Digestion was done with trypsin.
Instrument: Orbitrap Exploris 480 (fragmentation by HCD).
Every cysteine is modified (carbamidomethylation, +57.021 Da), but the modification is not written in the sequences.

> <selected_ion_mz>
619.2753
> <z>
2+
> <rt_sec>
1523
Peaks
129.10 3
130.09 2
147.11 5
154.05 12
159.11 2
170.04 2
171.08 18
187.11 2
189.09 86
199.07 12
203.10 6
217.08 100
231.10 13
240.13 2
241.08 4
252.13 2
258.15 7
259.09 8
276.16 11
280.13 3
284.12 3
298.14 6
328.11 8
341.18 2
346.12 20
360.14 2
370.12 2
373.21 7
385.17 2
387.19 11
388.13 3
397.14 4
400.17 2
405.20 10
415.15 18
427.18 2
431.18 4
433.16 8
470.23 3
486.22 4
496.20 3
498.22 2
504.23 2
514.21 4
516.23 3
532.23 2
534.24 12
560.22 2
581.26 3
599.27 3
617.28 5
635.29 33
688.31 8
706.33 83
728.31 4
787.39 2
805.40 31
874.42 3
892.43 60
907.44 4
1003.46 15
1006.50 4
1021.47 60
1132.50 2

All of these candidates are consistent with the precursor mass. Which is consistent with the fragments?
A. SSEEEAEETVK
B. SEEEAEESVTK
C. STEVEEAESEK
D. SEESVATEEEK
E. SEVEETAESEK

SEESVATEEEK, listed as D. Matched b and y ions by option: 3 for A, 5 for B, 3 for C, 13 for D and 4 for E.

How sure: 0.99
Explained peaks:
* 129.10 = y1-H2O
* 130.09 = y1-NH3
* 147.11 = y1
* 159.11 = internal-SV-CO
* 187.11 = internal-SV
* 189.09 = a2
* 199.07 = b2-H2O
* 203.10 = internal-TE-CO
* 217.08 = b2
* 231.10 = internal-TE
* 241.08 = internal-EE-H2O
* 258.15 = y2-H2O
* 259.09 = internal-EE
* 276.16 = y2
* 328.11 = b3-H2O
* 346.12 = b3
* 360.14 = internal-TEE
* 370.12 = internal-EEE-H2O
* 387.19 = y3-H2O
* 388.13 = internal-EEE
* 405.20 = y3
* 415.15 = b4-H2O
* 431.18 = internal-ATEE
* 433.16 = b4
* 504.23 = a5
* 514.21 = b5-H2O
* 516.23 = y4-H2O
* 532.23 = b5
* 534.24 = y4
* 617.28 = y5-H2O
* 635.29 = y5
* 688.31 = y6-H2O
* 706.33 = y6
* 805.40 = y7
* 874.42 = y8-H2O
* 892.43 = y8
* 1003.46 = y9-H2O
* 1021.47 = y9
* 1132.50 = y10-H2O